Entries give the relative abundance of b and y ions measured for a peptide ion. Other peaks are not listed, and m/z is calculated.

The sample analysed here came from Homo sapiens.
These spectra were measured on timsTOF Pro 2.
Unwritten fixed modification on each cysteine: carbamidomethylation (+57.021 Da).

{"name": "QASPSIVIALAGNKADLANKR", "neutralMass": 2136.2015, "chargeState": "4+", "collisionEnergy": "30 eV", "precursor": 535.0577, "peaks": [[287.135, 16, "b3"], [417.257, 52, "y3"], [458.272, 77, "y8++"], [471.220, 47, "b5"], [488.294, 68, "y4"], [543.804, 100, "y10++"], [579.323, 42, "y11++"], [584.304, 44, "b6"], [601.378, 82, "y5"], [635.865, 79, "y12++"], [671.383, 73, "y13++"], [683.372, 42, "b7"], [716.405, 61, "y6"], [727.926, 16, "y14++"], [787.442, 37, "y7"], [915.537, 40, "y8"], [1029.580, 45, "y9"], [1086.601, 66, "y10"], [1157.639, 63, "y11"]]}

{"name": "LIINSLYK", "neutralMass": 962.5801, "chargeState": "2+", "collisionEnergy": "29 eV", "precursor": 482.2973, "peaks": [[227.175, 5, "b2"], [310.176, 36, "y2"], [423.260, 27, "y3"], [510.292, 34, "y4"], [541.334, 2, "b5"], [624.335, 54, "y5"], [737.419, 100, "y6"], [850.503, 25, "y7"]]}

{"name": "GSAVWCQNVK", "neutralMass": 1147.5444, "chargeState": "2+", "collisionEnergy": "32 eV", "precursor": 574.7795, "peaks": [[216.098, 22, "b3"], [246.181, 43, "y2"], [360.224, 100, "y3"], [488.283, 39, "y4"], [648.313, 62, "y5"], [834.393, 76, "y6"], [933.461, 15, "y7"], [1004.498, 33, "y8"], [1091.530, 33, "y9"]]}

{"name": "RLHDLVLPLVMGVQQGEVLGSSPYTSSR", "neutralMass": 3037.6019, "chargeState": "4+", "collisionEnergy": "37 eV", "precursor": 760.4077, "peaks": [[355.677, 31, "y6++"], [367.719, 100, "b6++"], [407.251, 13, "b3"], [450.231, 29, "y4"], [472.787, 69, "b8++"], [522.278, 51, "b4"], [527.762, 38, "y10++"], [529.329, 12, "b9++"], [578.864, 81, "b10++"], [613.294, 35, "y5"], [635.362, 12, "b5"], [641.817, 62, "y12++"], [672.895, 12, "b12++"], [710.347, 54, "y6"], [722.429, 12, "b13++"], [734.431, 27, "b6"], [786.458, 29, "b14++"], [847.515, 76, "b7"], [850.487, 52, "b15++"], [884.411, 12, "y8"], [941.432, 65, "y9"], [1054.516, 25, "y10"], [1057.652, 33, "b9"], [1153.585, 71, "y11"], [1156.720, 29, "b10"], [1165.138, 54, "b22++"], [1282.627, 29, "y12"], [1339.649, 24, "y13"], [1344.782, 26, "b12"], [1571.909, 13, "b14"]]}

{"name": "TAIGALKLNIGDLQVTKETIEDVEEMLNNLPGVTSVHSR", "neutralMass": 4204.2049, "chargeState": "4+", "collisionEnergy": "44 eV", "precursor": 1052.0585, "peaks": [[399.210, 88, "y3"], [414.235, 75, "b5"], [470.254, 38, "y9++"], [583.817, 35, "y11++"], [640.839, 75, "y12++"], [686.358, 16, "y6"], [697.381, 69, "y13++"], [768.498, 16, "b8"], [785.426, 71, "y7"], [804.970, 31, "b16++"], [882.541, 18, "b9"], [891.944, 35, "y16++"], [933.538, 38, "b18++"], [939.501, 72, "y9"], [984.062, 15, "b19++"], [1040.604, 78, "b20++"], [1052.585, 100, "y10"], [1162.639, 34, "b22++"], [1166.628, 15, "y11"], [1167.673, 35, "b12"], [1170.579, 66, "y21++"], [1212.173, 15, "b23++"], [1276.695, 34, "b24++"], [1280.671, 34, "y12"], [1341.216, 34, "b25++"], [1393.755, 15, "y13"], [1406.736, 16, "b26++"], [1577.321, 19, "b29++"]]}

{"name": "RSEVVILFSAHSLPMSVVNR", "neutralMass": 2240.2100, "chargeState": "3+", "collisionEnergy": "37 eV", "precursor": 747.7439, "peaks": [[571.320, 13, "b5"], [620.346, 25, "b11++"], [663.862, 66, "b12++"], [684.404, 13, "b6"], [705.371, 14, "y6"], [802.424, 86, "y7"], [834.451, 100, "b15++"], [1002.540, 29, "y9"], [1102.625, 40, "b10"]]}

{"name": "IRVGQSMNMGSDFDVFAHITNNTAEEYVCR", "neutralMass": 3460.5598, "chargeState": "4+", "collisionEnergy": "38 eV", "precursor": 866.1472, "peaks": [[335.150, 29, "y2"], [369.261, 53, "b3"], [386.710, 22, "b7++"], [434.218, 36, "y3"], [443.732, 44, "b8++"], [509.252, 9, "b9++"], [537.763, 61, "b10++"], [554.341, 43, "b5"], [581.279, 19, "b11++"], [597.281, 100, "y4"], [628.272, 31, "y10++"], [638.792, 29, "b12++"], [641.373, 47, "b6"], [712.326, 9, "b13++"], [726.324, 36, "y5"], [735.338, 9, "y12++"], [769.840, 68, "b14++"], [772.413, 41, "b7"], [819.374, 17, "b15++"], [855.367, 90, "y6"], [886.456, 34, "b8"], [912.920, 33, "y15++"], [926.404, 42, "y7"], [928.427, 20, "b17++"], [962.455, 33, "y16++"], [996.956, 26, "b18++"], [1017.497, 37, "b9"], [1019.968, 40, "y17++"], [1027.451, 21, "y8"], [1053.498, 19, "b19++"], [1074.518, 17, "b10"], [1093.502, 8, "y18++"], [1104.022, 46, "b20++"], [1141.494, 27, "y9"], [1151.016, 20, "y19++"], [1161.044, 33, "b21++"], [1161.550, 41, "b11"], [1194.532, 30, "y20++"], [1218.065, 9, "b22++"], [1223.042, 47, "y21++"], [1255.537, 38, "y10"], [1268.589, 8, "b23++"], [1276.577, 9, "b12"], [1288.563, 35, "y22++"], [1304.108, 29, "b24++"], [1356.585, 33, "y11"], [1433.150, 21, "b26++"], [1469.669, 35, "y12"], [1538.673, 8, "b14"], [1606.728, 8, "y13"]]}